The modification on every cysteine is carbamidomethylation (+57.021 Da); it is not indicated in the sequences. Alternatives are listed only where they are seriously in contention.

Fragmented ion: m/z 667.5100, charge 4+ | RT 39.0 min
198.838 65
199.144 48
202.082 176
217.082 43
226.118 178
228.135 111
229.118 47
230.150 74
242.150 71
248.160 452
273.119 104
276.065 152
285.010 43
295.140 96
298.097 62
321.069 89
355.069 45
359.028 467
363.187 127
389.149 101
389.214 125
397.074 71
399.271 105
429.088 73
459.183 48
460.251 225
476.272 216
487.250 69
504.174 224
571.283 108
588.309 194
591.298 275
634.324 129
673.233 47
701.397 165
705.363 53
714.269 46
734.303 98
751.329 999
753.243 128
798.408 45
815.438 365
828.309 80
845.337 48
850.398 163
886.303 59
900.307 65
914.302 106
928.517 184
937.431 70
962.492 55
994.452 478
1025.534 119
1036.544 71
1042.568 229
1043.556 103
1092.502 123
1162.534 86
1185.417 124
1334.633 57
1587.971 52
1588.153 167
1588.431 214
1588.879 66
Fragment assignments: y2 +TK (248.16), y3 +D (363.19), y4 +L (476.27), y5 +D (591.30), y6 +C (751.33), y7 +V (850.40), y8 +S (937.43), y9 +G (994.45), y11 +PA (1162.53), b10 (1185.42), b11 2+ +C (673.23), b12 2+ +C (753.24), y2-H2O (230.15), y6-NH3 (734.30), b16-H2O 2+ (900.31), int(PAG) (226.12), int(CDL) (389.15), int(CDLD) (504.17)
Proposed peptides: {"N[Deamidated]GVCCGDHFHCCPAGSVCDLDTK": "85%"}
Modified residues: deamidation on N1 | Chemical formula: C105H159N33O39S5 | Mass error: +1.2 ppm | Share of listed intensity explained: 43% | Bonds covered: 11 of 22 | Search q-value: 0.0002 | Neutral mass: 2666.011 Da

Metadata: Organism of origin: Schistosoma mansoni. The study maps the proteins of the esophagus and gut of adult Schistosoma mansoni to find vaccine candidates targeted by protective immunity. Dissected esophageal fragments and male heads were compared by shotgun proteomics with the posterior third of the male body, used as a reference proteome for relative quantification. Proteolysis: trypsin.